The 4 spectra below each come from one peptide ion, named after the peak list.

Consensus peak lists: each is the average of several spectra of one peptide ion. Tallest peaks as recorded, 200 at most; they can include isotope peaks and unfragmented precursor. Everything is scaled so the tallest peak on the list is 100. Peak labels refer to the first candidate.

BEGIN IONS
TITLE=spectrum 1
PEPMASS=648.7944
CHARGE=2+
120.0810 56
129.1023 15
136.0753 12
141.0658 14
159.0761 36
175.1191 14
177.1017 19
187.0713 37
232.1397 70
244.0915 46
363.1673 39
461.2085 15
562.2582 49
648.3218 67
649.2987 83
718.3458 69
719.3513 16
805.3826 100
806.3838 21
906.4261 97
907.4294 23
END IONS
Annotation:
- y1 +R, 175.1191
- y2 +G, 232.1397
- y4 +NN(deam), 461.2085
- y5 +T, 562.2582
- y7 +GV, 718.3458
- y8 +S, 805.3826
- y9 +T, 906.4261
- b2 +GE, 187.0713
- b3 +G, 244.0915
- a2, 159.0761
- imm F, 120.0810
- y7 isotope, 719.3513
- y8 isotope, 806.3838
- y9 isotope, 907.4294
Interpretation: GEGFTSGVTNN(deam)GR [confident]
From protein: Outer membrane porin C (ompC, P06996)

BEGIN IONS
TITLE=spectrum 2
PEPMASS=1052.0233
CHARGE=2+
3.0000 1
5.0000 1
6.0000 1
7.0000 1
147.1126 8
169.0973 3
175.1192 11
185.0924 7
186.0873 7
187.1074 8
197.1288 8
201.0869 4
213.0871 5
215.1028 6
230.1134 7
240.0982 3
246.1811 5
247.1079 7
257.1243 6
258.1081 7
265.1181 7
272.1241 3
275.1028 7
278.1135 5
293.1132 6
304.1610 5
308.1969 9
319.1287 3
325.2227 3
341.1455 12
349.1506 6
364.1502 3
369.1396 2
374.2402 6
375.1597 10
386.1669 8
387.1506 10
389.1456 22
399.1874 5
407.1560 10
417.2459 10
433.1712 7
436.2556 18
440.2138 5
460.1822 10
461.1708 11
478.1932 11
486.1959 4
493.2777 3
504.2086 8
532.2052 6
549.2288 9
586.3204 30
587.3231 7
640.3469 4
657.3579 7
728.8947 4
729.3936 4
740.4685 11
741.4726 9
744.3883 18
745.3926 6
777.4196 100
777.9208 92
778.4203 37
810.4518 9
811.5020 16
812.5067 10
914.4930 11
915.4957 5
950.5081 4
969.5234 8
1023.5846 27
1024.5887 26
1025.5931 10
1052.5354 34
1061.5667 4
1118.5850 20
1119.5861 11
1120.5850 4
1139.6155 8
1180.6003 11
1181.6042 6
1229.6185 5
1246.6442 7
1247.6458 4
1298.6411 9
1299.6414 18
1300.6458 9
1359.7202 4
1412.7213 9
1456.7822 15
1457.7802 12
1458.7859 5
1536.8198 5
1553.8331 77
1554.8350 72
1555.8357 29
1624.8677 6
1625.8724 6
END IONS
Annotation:
- y1 +K, 147.1126
- y2 +V, 246.1811
- y3 +Q, 374.2402
- y5 +PD, 586.3204
- y6 +A, 657.3579
- y7 +S, 744.3883
- y9 +GI, 914.4930
- y10 +F, 1061.5667
- y11 +G, 1118.5850
- y12 +Q, 1246.6442
- y13 +L, 1359.7202
- y14 +P, 1456.7822
- y14²⁺, 728.8947
- y15 +P, 1553.8331
- y15²⁺, 777.4196
- y16 +A, 1624.8677
- b2 +EY, 293.1132
- y12-NH3, 1229.6185
- y15-NH3, 1536.8198
- b2-H2O, 275.1028
- b4-H2O, 461.1708
- b5-H2O, 532.2052
- a2, 265.1181
- int. AP, 169.0973
- int. PD-CO, 185.0924
- int. QG, 186.0873
- int. PD, 213.0871
- int. N(deam)AA, 258.1081
- int. PPL, 308.1969
- int. PDQ, 341.1455
- int. PPLQ, 436.2556
- int. PDQV, 440.2138
- int. PPLQG, 493.2777
- int. PPLQGF, 640.3469
- y5 isotope, 587.3231
- y14²⁺ isotope, 729.3936
- y7 isotope, 745.3926
- y15²⁺ isotope, 777.9208
- y15²⁺ 2nd isotope, 778.4203
- y9 isotope, 915.4957
- y11 isotope, 1119.5861
- y11 2nd isotope, 1120.5850
- y12 isotope, 1247.6458
- y14 isotope, 1457.7802
- y14 2nd isotope, 1458.7859
- y15 isotope, 1554.8350
- y15 2nd isotope, 1555.8357
- y16 isotope, 1625.8724
Interpretation: EYN(deam)AAPPLQGFGISAPDQVK [confident]
From protein: Tryptophan synthase alpha chain (trpA, P0A877)

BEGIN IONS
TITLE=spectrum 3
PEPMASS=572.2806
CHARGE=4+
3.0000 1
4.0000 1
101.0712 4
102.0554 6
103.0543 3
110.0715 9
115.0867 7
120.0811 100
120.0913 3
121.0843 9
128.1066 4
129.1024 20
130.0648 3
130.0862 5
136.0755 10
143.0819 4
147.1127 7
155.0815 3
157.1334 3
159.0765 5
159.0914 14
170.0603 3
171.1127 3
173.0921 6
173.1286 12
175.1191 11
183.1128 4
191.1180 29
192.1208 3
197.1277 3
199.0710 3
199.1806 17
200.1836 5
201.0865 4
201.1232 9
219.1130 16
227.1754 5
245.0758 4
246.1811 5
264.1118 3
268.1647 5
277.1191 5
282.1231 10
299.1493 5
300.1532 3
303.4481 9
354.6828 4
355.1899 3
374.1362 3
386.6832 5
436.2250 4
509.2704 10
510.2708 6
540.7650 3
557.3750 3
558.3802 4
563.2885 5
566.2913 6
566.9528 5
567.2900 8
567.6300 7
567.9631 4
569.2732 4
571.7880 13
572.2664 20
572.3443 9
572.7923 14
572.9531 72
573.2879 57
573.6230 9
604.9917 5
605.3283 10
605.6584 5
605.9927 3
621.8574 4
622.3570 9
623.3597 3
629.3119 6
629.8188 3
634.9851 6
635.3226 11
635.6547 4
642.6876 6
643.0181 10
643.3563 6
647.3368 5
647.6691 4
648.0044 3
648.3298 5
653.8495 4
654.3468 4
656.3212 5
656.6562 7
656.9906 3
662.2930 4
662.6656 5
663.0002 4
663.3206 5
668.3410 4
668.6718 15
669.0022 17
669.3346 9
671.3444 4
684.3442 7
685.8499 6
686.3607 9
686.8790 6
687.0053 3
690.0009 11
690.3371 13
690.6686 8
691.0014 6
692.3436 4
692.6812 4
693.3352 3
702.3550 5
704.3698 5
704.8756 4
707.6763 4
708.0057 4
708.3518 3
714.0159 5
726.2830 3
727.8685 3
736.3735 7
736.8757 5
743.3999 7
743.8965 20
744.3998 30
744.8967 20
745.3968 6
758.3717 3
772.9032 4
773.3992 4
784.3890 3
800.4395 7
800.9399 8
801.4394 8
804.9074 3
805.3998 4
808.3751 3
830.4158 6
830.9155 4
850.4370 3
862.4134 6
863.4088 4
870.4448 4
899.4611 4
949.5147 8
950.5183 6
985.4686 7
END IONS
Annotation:
- y1 +R, 175.1191
- y5²⁺, 386.6832
- y10²⁺, 629.3119
- y11²⁺ +L, 685.8499
- y12²⁺ +T, 736.3735
- y13²⁺ +H, 804.9074
- y14²⁺ +D, 862.4134
- y17³⁺ +GSV, 656.3212
- y18³⁺ +T, 690.0009
- b2 +FA, 219.1130
- b6, 563.2885
- y5-CH4SO, 708.3518
- y5-CH4SO²⁺, 354.6828
- y11-CH4SO²⁺, 653.8495
- y12-CH4SO²⁺, 704.3698
- y13-CH4SO²⁺, 772.9032
- y14-CH4SO²⁺, 830.4158
- a2, 191.1180
- imm H, 110.0715
- imm F, 120.0811
- imm F isotope, 121.0843
- a2 isotope, 192.1208
- y5-CH4SO²⁺ isotope, 355.1899
- y10²⁺ isotope, 629.8188
- y11-CH4SO²⁺ isotope, 654.3468
- y17³⁺ isotope, 656.6562
- y17³⁺ 2nd isotope, 656.9906
- y11²⁺ isotope, 686.3607
- y18³⁺ isotope, 690.3371
- y18³⁺ 2nd isotope, 690.6686
- y18³⁺ 3rd isotope, 691.0014
- y12-CH4SO²⁺ isotope, 704.8756
- y12²⁺ isotope, 736.8757
- y13-CH4SO²⁺ isotope, 773.3992
- y13²⁺ isotope, 805.3998
- y14-CH4SO²⁺ isotope, 830.9155
Interpretation: FATGSVDHTLLTGVDFM(ox)RM(ox)R [probable]

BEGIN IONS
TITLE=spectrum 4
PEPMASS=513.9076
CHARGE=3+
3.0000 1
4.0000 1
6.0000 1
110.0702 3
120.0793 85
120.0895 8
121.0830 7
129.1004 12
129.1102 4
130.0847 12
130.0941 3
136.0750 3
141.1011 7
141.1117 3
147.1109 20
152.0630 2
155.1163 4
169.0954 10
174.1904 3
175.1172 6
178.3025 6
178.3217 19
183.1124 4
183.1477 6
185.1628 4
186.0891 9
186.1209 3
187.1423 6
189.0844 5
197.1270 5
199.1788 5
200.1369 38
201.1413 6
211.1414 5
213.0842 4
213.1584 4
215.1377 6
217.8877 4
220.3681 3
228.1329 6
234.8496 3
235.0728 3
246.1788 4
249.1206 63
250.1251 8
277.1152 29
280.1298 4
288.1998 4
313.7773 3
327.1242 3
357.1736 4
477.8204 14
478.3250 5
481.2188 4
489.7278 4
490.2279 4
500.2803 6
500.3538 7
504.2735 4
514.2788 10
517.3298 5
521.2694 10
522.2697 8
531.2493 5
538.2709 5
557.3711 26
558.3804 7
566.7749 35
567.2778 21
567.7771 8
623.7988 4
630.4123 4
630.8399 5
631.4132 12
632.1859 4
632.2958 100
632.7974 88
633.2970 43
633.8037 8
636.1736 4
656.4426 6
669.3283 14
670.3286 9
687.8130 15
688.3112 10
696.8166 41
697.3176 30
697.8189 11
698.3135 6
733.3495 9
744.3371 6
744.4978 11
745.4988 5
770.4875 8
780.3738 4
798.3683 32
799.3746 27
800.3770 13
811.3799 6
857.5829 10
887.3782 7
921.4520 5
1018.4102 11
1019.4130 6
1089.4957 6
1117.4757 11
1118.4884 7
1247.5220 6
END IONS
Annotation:
- y1 +K, 147.1109
- y2 +V, 246.1788
- y5 +MSG, 521.2694
- y7 +PD, 733.3495
- y9²⁺ +WR, 538.2709
- y10²⁺ +G, 566.7749
- y11²⁺ +M, 632.2958
- y12²⁺ +E, 696.8166
- b2 +FE, 277.1152
- y1-H2O, 129.1004
- y1-NH3, 130.0847
- y12-H2O²⁺, 687.8130
- b7-NH3, 887.3782
- a2, 249.1206
- int. PD, 213.0842
- int. MGWR, 531.2493
- imm F, 120.0793
- imm R, 129.1102
- imm F isotope, 121.0830
- a2 isotope, 250.1251
- y10²⁺ isotope, 567.2778
- y10²⁺ 2nd isotope, 567.7771
- y11²⁺ isotope, 632.7974
- y11²⁺ 2nd isotope, 633.2970
- y11²⁺ 3rd isotope, 633.8037
- y12-H2O²⁺ isotope, 688.3112
- y12²⁺ isotope, 697.3176
- y12²⁺ 2nd isotope, 697.8189
- y12²⁺ 3rd isotope, 698.3135
Interpretation: FEMGWRPDMSGVK [confident]
From protein: Glutamate synthase [NADPH] small chain (gltD, P09832)

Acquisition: This sample is of Escherichia coli origin. How were the ions fragmented? By HCD.